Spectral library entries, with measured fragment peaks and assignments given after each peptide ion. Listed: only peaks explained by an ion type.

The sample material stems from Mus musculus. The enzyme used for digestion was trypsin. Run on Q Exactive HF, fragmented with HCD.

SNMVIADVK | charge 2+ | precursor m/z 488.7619
147.113:6358 [y1]
174.087:815 [a2]
185.056:1626 [b2-NH3]
202.083:9999 [b2]
228.171:1172 [y2-H2O]
246.182:9735 [y2]
286.139:755 [internal ADV]
300.155:1911 [internal IAD]
316.097:2660 [b3-NH3]
333.123:2456 [b3]
361.208:981 [y3]
399.224:1385 [internal VIAD]
432.246:2465 [y4]
545.330:7765 [y5]
644.398:5246 [y6]
775.438:3122 [y7]
P(correct): 0.99